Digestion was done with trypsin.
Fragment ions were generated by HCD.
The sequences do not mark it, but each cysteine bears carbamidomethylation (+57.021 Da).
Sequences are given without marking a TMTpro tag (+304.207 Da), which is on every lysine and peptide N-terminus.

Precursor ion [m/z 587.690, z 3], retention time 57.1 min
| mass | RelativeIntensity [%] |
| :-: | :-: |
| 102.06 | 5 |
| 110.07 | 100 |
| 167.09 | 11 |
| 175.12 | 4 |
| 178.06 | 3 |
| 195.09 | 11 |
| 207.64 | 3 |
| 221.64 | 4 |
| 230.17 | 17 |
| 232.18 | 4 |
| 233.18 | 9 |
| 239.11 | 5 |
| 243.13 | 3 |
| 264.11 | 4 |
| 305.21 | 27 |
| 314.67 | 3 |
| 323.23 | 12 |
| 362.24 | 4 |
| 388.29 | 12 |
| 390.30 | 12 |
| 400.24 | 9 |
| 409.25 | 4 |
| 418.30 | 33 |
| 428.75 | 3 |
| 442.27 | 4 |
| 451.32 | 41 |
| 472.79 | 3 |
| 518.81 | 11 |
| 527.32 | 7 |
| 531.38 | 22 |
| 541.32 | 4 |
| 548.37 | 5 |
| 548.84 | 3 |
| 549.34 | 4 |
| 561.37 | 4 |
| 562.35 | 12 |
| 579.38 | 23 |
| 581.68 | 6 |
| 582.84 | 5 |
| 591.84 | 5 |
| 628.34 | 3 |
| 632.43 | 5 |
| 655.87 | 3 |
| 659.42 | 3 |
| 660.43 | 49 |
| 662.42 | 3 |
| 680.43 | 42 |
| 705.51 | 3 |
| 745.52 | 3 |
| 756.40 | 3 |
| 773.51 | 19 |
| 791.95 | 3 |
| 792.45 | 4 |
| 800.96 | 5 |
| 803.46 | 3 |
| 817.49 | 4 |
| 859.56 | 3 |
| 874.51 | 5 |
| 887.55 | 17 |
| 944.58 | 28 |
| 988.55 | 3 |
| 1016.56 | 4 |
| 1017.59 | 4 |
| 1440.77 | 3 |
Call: LLELNGHTQK [almost certain]
Modified residues: only the fixed ones
Protein match: WD repeat-containing protein 41 (WDR41, Q9HAD4)
Location: 77-86
Protein's organism: Homo sapiens
Explained peaks: y1 (451.32) | y2 (579.38) | y3 (680.43) | y4 (817.49) | y4^2 (409.25) | y5 (874.51) | y6 (988.55) | b1 (418.30) | b2 (531.38) | b3 (660.43) | b4 (773.51) | b5 (887.55) | b6 (944.58) | b7^2 (541.32) | b8^2 (591.84) | b9^2 (655.87) | y2-H2O (561.37) | y2-NH3 (562.35) | y3-H2O (662.42) | y4-H2O^2 (400.24) | y5-H2O^2 (428.75) | b8-H2O^2 (582.84) | a1 (390.30) | a3 (632.43) | a4 (745.52) | a5 (859.56) | prec-H2O^3 (581.68) | internal GH-CO (167.09) | internal GH (195.09) | internal HT (239.11) | internal LE (243.13) | Imm-E (102.06) | Imm-H (110.07) | whole tag (305.21)